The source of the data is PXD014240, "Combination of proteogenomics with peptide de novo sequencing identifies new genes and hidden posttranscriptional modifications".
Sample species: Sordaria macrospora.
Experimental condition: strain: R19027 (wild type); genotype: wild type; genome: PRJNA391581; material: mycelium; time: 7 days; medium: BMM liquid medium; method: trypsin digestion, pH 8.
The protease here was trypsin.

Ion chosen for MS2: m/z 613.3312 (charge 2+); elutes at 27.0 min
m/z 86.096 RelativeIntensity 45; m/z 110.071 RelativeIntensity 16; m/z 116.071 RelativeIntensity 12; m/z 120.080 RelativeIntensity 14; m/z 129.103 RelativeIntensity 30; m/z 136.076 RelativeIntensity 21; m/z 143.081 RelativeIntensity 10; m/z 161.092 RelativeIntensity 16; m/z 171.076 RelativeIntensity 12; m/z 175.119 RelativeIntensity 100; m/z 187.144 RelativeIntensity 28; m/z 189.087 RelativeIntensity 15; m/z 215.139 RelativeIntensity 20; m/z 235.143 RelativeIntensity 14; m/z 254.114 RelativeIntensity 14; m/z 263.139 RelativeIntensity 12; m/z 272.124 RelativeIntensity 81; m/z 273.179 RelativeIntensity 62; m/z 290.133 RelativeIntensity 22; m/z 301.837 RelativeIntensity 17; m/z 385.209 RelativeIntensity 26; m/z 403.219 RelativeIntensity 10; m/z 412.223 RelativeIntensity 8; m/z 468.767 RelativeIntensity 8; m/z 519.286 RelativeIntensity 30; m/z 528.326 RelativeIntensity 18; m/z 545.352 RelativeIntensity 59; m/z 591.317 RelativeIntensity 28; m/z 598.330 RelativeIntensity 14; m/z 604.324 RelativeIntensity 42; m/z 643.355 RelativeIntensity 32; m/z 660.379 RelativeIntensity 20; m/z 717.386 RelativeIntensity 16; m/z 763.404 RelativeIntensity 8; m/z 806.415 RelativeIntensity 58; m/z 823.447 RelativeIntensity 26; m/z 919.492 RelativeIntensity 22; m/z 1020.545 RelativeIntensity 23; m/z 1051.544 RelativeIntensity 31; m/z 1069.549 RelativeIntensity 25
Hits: {"STTLYDTLRR": "99%"}
Modified residues: none
Elemental formula: C52H88N16O18
Monoisotopic mass: 1224.6463 Da
Matched intensity: 72%
Species: Sordaria macrospora
Residues whose order the peaks leave open: S1-T2, T7-R9
Interpreted peaks:
* 175.119 = y1
* 545.352 = y4
* 660.379 = y5
* 823.447 = y6
* 412.223 = y6++
* 468.767 = y7++
* 519.286 = y8++
* 189.087 = b2
* 290.133 = b3
* 403.219 = b4
* 1051.544 = b9
* 528.326 = y4-NH3
* 643.355 = y5-NH3
* 806.415 = y6-NH3
* 919.492 = y7-NH3
* 1020.545 = y8-NH3
* 171.076 = b2-H2O
* 272.124 = b3-H2O
* 385.209 = b4-H2O
* 161.092 = a2
* 604.324 = prec-H2O++
* 187.144 = int TL-CO
* 215.139 = int TL
* 86.096 = immonium L/I
* 136.076 = immonium Y